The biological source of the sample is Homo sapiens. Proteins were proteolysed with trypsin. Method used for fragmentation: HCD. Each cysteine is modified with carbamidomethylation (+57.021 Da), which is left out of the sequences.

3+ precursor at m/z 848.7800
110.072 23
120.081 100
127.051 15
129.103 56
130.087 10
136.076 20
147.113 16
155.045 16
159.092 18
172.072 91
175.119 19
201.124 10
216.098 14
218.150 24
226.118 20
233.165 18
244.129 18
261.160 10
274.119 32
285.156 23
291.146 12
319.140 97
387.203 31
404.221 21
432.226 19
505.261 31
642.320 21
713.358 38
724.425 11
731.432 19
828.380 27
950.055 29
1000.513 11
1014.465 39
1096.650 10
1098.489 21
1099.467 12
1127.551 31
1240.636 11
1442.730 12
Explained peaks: y1 at 147.113, y2 at 218.150, y5 at 505.261, y6 at 642.320, y7 at 713.358, y8 at 828.380, y9 at 1014.465, y10 at 1127.551, y11 at 1240.636, y13 at 1442.730, y19^2+ at 1000.513, b2 at 172.072, b3 at 319.140, b4 at 432.226, y1-H2O at 129.103, y1-NH3 at 130.087, y2-NH3 at 201.124, y5-H2O^2+ at 244.129, b2-NH3 at 155.045, a3 at 291.146, int. SAG at 216.098, int. FI-CO at 233.165, int. FI at 261.160, imm. H at 110.072, imm. F at 120.081, imm. W at 159.092
Peptide call: GNFILSAGVDKTTIIWDAHTGEAK
How sure: 0.90
Formula: C114H178N30O36; Precursor mass error: +6.3 ppm; Explained intensity: 73%; Taxon: Homo sapiens; Order not shown by the fragments: G1-N2, S6-K11, T20-E22